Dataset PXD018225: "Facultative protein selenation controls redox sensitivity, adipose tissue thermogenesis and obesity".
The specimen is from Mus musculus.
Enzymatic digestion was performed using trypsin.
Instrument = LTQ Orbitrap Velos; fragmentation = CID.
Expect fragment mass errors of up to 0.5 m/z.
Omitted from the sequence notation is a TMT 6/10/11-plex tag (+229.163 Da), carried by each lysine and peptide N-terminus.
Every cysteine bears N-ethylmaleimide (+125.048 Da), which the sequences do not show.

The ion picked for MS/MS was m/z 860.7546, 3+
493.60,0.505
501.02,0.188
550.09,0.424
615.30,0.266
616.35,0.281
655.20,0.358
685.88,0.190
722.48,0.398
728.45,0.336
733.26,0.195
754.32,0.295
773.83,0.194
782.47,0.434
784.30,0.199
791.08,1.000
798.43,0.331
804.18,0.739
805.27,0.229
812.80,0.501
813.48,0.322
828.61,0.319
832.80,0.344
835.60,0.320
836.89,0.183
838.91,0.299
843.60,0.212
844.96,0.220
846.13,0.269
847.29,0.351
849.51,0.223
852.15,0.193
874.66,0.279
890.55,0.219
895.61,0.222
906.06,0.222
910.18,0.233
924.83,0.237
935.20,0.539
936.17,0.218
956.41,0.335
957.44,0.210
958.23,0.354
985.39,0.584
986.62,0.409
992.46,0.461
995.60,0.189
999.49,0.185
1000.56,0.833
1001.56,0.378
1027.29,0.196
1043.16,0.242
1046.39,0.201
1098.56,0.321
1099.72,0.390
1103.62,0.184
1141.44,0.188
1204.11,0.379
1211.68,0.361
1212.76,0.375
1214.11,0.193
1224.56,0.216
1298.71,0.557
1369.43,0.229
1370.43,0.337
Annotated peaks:
mz,ion
655.20,y4+
754.32,y5+
956.41,y7+
1027.29,y8+
1141.44,y9+
1369.43,y10+
798.43,y12++
615.30,b4+
728.45,b5+
985.39,b7+
1098.56,b8+
1211.68,b9+
812.80,b12++
957.44,y7+ M+1
First choice: LASNIQELLCNASDVCHDR, 99%
Mods: only the fixed ones
Molecular formula: C105[13C]4H175N30[15N]O37S2
Monoisotopic mass: 2579.2311 Da
Precursor mass error: +4.2 ppm
Explained intensity: 22%
Bond coverage: 10 of 18
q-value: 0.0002
Protein's organism: Mus musculus
Neutral mass: 2579.242 Da